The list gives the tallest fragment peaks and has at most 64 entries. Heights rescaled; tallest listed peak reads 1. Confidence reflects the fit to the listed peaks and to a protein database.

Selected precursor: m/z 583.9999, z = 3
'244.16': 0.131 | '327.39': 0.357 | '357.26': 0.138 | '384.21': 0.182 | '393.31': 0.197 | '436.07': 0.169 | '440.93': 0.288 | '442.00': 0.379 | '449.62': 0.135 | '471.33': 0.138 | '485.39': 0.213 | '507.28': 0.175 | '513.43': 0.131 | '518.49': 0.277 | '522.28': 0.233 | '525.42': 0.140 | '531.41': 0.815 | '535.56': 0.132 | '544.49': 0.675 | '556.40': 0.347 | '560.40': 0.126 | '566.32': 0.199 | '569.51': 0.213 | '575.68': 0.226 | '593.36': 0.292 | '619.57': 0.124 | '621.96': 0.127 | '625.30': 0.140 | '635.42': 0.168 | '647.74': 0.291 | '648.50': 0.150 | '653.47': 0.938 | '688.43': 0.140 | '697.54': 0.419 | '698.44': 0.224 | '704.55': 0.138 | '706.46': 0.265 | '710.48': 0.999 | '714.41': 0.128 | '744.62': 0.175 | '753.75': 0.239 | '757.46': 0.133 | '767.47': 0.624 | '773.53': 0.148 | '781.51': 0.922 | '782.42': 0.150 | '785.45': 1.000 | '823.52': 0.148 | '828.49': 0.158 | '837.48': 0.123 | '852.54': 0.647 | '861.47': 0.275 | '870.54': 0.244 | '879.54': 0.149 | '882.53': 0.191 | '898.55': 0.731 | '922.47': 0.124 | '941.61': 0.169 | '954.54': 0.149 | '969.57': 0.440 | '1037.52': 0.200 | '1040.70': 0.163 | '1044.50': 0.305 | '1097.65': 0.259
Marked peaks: y5 (556.40), y6 +P (653.47), y6^2 (327.39), y7 +G (710.48), y8 +A (781.51), y9 +A (852.54), y14^2 (697.54), b3 +ARE (357.26), b5 +LV (569.51), b7 +ES (785.45), b7^2 (393.31), b8 +L (898.55), b9 +A (969.57), b9^2 (485.39), b10 +A (1040.70), b11 +G (1097.65), y6-H2O (635.42), b7-H2O (767.47), b8-H2O^2 (440.93), a7 (757.46), y8 M+1 (782.42)
Sequence: ARELVESLAAGPPIAQK (99%)
Modifications: none; Calculated mass: 1748.9785 Da; Precursor error: -0.3 ppm; Backbone bonds with an ion: 8 of 16

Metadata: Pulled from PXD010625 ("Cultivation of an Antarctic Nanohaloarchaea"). Proteolysis was carried out with trypsin. The experiment used Orbitrap Fusion Lumos as its mass spectrometer. Expect fragment mass errors of up to 0.5 m/z.